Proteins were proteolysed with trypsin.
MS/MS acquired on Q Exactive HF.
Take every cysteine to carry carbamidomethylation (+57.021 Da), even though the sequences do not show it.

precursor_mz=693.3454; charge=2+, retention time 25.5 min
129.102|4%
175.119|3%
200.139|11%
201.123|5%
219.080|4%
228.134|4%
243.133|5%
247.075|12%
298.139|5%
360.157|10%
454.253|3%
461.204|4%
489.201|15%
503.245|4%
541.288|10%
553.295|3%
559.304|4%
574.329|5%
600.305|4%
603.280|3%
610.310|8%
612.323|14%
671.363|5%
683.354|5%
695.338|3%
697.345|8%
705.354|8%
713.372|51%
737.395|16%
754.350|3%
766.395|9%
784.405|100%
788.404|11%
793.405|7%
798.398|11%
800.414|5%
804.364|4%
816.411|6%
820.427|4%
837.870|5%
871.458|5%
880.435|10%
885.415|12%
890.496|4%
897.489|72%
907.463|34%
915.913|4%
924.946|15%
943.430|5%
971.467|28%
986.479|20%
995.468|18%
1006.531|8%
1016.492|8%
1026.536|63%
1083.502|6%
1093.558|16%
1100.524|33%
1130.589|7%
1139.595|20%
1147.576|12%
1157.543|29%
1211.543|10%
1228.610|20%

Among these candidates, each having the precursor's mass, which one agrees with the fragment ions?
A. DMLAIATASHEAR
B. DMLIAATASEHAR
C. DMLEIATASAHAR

Candidate C. b and y ions with a match: 5 for A, 5 for B and 11 for C.

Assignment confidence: confident
Peak annotations:
175.119 → y1
219.080 → a2
243.133 → internal LE
247.075 → b2
360.157 → b3
454.253 → y4
461.204 → a4
489.201 → b4
541.288 → y5
612.323 → y6
713.372 → y7
766.395 → y8-H2O
784.405 → y8
897.489 → y9
1026.536 → y10